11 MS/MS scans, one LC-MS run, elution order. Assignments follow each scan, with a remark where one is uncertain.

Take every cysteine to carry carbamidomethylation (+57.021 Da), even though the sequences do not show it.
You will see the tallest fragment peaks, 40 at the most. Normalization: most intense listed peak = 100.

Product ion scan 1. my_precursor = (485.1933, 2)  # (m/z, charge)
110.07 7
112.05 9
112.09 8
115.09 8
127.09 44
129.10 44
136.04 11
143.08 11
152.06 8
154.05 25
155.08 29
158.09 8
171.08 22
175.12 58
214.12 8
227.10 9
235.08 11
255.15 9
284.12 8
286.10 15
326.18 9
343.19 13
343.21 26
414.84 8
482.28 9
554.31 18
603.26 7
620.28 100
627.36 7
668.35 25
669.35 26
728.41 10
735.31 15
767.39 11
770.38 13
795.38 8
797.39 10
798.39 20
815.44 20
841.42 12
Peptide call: SM(ox)DPSCTR (0.90)
Fragment assignments: y5 (620.28) | y1 (175.12) | b2-CH4SO (171.08) | b3-CH4SO (286.10) | y6 (735.31) | b2 (235.08) | R-NH3 immonium (112.09) | y1-NH3 (158.09) | y5-NH3 (603.26)

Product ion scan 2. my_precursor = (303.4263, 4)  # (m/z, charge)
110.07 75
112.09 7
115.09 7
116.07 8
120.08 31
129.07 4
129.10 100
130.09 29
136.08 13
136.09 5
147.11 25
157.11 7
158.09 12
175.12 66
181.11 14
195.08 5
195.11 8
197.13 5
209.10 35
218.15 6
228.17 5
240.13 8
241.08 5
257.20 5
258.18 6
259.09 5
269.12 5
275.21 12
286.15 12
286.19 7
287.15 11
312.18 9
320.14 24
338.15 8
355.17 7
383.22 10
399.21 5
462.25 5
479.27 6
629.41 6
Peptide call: HAEKIEEVKK (0.90)
Fragment assignments: y1-H2O (129.10) | H immonium (110.07) | b2 (209.10) | y1-NH3 (130.09) | y1 (147.11) | b3-H2O (320.14) | a2 (181.11) | y2 (275.21) | b3 (338.15) | y2-NH3 (258.18) | y2-H2O (257.20)

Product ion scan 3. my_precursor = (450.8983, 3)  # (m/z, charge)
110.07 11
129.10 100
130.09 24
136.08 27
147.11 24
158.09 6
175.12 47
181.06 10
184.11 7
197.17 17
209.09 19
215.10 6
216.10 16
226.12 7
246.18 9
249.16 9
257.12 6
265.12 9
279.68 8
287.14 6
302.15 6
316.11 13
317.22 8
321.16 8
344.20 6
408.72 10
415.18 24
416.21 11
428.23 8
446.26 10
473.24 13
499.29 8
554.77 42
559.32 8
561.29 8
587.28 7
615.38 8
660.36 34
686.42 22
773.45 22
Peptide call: NKYEEEINRR (0.99)
Fragment assignments: y1 (175.12) | y8++ (554.77) | Y immonium (136.08) | y7++ (473.24) | y6++ (408.72) | y3-NH3 (428.23) | y4++ (279.68) | b2-NH3 (226.12) | y1-NH3 (158.09) | y5++ (344.20)
Probable second peptide in the scan: KIVDEAVK (2+, m/z 451.27): y1 (147.11) | y2 (246.18) | y3 (317.22) | y4 (446.26) | y5 (561.29) | y6 (660.36) | y7 (773.45)

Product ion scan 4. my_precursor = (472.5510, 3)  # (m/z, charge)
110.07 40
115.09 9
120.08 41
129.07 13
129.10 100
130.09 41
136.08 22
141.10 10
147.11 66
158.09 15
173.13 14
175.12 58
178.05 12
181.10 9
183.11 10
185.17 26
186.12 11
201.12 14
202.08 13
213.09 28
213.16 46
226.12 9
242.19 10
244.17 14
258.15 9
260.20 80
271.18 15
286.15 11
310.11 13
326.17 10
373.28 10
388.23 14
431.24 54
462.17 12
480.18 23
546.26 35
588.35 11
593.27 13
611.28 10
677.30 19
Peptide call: DGHSTLQMDGAQR (0.99)
Fragment assignments: y1 (175.12) | y4 (431.24) | H immonium (110.07) | y5 (546.26) | b5-H2O (480.18) | y6 (677.30) | y1-NH3 (158.09) | b6-H2O (593.27) | b3 (310.11) | y2-NH3 (286.15) | b6 (611.28)

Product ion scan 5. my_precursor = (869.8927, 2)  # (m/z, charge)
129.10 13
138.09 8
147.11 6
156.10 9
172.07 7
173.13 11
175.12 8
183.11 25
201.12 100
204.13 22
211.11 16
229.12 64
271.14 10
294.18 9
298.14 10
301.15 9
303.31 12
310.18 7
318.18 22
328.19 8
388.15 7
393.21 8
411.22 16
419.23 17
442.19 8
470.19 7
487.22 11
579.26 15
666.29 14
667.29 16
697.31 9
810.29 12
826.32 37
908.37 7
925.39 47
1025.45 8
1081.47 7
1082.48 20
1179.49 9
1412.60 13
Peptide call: EVVTDNGVVCSCTNGK (0.99)
Fragment assignments: a2 (201.12) | b2 (229.12) | y8 (925.39) | y7 (826.32) | y2 (204.13) | y3 (318.18) | y4 (419.23) | b2-H2O (211.11) | b4-H2O (411.22) | y5 (579.26) | y6 (666.29) | y1-H2O (129.10) | internal-NGV (271.14) | b7-H2O (697.31) | y3-NH3 (301.15) | b3 (328.19) | internal-TDNG (388.15) | y8-NH3 (908.37) | y10 (1081.47) | internal-NG (172.07) | b3-H2O (310.18) | y1 (147.11)

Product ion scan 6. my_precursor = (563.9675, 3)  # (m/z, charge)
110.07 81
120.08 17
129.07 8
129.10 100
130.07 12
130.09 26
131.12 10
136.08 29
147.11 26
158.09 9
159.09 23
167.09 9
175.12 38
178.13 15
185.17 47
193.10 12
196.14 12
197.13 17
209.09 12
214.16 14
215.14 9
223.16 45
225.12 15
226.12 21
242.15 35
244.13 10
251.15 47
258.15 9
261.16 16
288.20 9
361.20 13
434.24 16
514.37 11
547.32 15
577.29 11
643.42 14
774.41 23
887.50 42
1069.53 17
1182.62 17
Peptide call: VIQLTDKEQSNWTK (0.60); something else (0.40)
Fragment assignments: y1-H2O (129.10) | a2 (185.17) | y1-NH3 (130.09) | y1 (147.11) | W immonium (159.09) | y3 (434.24)

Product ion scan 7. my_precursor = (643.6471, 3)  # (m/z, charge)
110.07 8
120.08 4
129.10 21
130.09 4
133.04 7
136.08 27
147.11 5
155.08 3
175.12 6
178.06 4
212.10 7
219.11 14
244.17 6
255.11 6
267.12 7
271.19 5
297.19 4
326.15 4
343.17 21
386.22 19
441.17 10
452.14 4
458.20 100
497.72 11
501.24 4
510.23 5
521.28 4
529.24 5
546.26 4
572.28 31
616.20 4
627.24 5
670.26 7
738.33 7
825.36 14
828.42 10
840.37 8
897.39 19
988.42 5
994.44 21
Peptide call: AKASLNGADIYSGCCTLK (0.90)
Fragment assignments: Y immonium (136.08) | y1-H2O (129.10) | y7 (825.36) | b9 (828.42) | y6 (738.33) | C(cam) immonium (133.04) | y8 (988.42) | y1 (147.11) | y4 (521.28) | y1-NH3 (130.09)

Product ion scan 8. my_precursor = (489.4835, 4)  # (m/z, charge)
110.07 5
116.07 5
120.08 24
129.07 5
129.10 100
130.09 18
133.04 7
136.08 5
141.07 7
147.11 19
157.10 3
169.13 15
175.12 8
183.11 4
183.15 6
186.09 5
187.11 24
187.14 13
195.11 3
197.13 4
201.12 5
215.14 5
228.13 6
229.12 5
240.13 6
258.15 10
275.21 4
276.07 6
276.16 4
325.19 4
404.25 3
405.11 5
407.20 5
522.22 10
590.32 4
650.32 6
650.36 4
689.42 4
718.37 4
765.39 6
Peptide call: VGGAEGTKLDDDFKDMEK (0.90)
Fragment assignments: a2 (129.10) | F immonium (120.08) | y1 (147.11) | y1-NH3 (130.09) | y2-H2O (258.15) | y4 (522.22) | y5 (650.32) | y3 (407.20) | internal-LD-CO (201.12) | internal-GGA (186.09) | internal-LD (229.12) | internal-GA (129.07) | y2 (276.16) | b2 (157.10)

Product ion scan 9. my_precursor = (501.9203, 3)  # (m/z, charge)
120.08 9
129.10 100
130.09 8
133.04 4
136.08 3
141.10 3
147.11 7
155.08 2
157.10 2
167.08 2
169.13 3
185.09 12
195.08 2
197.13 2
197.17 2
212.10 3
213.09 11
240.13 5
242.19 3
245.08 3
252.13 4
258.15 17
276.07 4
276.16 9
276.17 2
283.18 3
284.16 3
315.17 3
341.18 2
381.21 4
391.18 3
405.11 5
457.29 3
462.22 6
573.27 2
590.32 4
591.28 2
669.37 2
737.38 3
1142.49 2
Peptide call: YPGMPAFAPDKPGR (0.60); ENHSNYRTLLEK (0.05); something else (0.35)
The evidence is split between these peptides.
Fragment assignments (top candidate): F immonium (120.08) | y4 (457.29) | Y immonium (136.08) | y6 (669.37)

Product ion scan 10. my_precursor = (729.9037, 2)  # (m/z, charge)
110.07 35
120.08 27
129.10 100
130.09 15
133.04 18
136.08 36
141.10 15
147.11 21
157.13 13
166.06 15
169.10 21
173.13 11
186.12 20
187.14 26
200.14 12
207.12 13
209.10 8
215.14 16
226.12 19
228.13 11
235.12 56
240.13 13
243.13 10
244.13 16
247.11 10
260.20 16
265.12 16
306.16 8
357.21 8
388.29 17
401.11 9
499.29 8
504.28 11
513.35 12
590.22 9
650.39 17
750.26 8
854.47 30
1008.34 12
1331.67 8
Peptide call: YTINIPEDLKPR (0.90)
Fragment assignments: Y immonium (136.08) | y7 (854.47) | b2 (265.12) | y4 (513.35) | b2-H2O (247.11)

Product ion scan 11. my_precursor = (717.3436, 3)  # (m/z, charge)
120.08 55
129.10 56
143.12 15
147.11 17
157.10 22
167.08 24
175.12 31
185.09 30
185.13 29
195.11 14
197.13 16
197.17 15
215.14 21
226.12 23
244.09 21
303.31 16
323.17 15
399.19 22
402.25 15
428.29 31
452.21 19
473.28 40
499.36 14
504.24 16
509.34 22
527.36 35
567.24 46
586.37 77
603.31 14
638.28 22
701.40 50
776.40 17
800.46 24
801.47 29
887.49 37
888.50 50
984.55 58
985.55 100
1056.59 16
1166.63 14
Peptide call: EIGINEDQFQEACTSPLAK (0.60); something else (0.40)
Fragment assignments: y1-H2O (129.10) | F immonium (120.08) | y4 (428.29) | a2 (215.14) | y1 (147.11) | y7 (776.40)
Probable second peptide in the scan: KILATPPQEDAPSVDIANIR (3+, m/z 716.73): y1 (175.12) | y3 (402.25) | y4 (473.28) | b5 (527.36) | y5 (586.37) | y6 (701.40) | y7 (800.46) | y8 (887.49) | y9 (984.55)

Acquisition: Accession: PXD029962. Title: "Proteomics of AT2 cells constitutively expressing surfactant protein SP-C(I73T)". The sample was taken from Mus musculus. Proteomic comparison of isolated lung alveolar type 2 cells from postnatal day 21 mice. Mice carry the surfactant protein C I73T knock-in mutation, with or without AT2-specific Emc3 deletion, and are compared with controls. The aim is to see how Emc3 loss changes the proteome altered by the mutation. Experimental condition: strain: C57BL/6J; material: isolated lung alveolar type 2 cells; genotype: wild type (WT/CreERT). Protease used: trypsin. Instrument: Q Exactive HF, HCD.